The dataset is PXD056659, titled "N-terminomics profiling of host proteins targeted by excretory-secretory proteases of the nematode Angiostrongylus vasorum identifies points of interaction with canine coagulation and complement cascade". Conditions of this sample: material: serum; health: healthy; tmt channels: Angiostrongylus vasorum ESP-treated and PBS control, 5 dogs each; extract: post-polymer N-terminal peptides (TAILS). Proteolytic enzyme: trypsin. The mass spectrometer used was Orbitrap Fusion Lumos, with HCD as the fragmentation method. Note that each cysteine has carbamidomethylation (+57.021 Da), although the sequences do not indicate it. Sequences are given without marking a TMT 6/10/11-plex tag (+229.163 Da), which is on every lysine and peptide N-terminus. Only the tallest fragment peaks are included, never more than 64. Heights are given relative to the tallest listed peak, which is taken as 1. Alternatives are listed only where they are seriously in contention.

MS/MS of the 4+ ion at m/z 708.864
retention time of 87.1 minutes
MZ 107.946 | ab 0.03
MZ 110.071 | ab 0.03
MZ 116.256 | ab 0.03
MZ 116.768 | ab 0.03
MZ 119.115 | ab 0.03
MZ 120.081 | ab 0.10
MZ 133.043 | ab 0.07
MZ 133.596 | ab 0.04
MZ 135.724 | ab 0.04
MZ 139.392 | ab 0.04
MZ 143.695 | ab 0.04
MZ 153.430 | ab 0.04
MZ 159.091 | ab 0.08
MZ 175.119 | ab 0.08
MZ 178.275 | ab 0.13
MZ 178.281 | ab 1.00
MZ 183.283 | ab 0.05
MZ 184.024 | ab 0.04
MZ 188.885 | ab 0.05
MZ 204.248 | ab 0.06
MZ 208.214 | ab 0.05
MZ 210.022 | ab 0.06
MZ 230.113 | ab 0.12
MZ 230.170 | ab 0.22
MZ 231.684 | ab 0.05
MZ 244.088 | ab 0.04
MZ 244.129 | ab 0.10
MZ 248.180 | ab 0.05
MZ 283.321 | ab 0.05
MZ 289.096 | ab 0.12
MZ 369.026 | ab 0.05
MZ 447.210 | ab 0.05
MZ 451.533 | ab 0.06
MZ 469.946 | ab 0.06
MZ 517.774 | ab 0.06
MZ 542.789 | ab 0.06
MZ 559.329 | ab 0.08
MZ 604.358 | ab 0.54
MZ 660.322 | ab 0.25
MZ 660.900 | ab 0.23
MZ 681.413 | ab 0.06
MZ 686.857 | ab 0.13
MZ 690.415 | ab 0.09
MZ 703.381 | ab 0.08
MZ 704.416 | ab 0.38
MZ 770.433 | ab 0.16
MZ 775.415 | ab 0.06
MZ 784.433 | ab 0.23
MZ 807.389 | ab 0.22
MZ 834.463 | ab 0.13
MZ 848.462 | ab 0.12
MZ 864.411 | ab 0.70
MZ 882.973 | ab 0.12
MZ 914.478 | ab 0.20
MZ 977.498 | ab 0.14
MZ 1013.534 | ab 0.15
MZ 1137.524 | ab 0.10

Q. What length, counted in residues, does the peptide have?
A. 21 residues in total.

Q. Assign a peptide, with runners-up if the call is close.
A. LSESGFKLSCQCLGFGSGHFR
How sure: almost certain, 99%

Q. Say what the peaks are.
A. 110.071 (imm H), 120.081 (imm F), 133.043 (imm C(cam)), 175.119 (y1), 230.170 (cleaved tag), 289.096 (int(CQ)), 559.329 (b3), 604.358 (b7²⁺), 660.322 (y6), 660.900 (b8²⁺), 703.381 (b5), 704.416 (b9²⁺), 784.433 (b10²⁺), 807.389 (y7), 848.462 (b11²⁺), 864.411 (y8), 977.498 (y9), 1013.534 (b14²⁺), 1137.524 (y10)